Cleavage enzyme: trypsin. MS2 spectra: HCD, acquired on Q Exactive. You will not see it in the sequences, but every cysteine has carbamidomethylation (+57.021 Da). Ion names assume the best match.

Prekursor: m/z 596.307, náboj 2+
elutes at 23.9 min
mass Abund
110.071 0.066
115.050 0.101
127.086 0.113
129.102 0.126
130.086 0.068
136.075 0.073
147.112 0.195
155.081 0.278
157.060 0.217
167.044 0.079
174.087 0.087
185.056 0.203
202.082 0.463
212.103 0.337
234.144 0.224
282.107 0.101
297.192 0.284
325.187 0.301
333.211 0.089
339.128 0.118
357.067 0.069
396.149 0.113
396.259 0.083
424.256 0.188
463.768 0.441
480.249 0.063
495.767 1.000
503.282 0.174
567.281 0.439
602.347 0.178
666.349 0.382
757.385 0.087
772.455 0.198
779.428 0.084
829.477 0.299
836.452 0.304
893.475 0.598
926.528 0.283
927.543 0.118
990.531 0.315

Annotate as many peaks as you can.
GG internal at 115.05 | PG-CO internal at 127.09 | y1-H2O at 129.10 | y1-NH3 at 130.09 | y1 at 147.11 | PG internal at 155.08 | a2 at 174.09 | b2-NH3 at 185.06 | b2 at 202.08 | NP internal at 212.10 | y2 at 234.14 | b3-NH3 at 282.11 | PGGL internal at 325.19 | y3 at 333.21 | b4-NH3 at 339.13 | b5-NH3 at 396.15 | PGGLV internal at 424.26 | y10-CH4SO^2 at 463.77 | y4 at 480.25 | y10^2 at 495.77 | y5-CH4SO at 503.28 | y5 at 567.28 | y6-CH4SO at 602.35 | y6 at 666.35 | y8-CH4SO at 772.46 | y7 at 779.43 | y9-CH4SO at 829.48 | y8 at 836.45 | y9 at 893.48 | y10-CH4SO at 926.53 | y10 at 990.53

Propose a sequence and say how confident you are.
SNPGGLVSM[Oxidation]VSK
Reliability: 99%

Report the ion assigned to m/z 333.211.
At m/z 333.211 the ion is y3, which denotes the last 3 residues (VSK), charge 1+.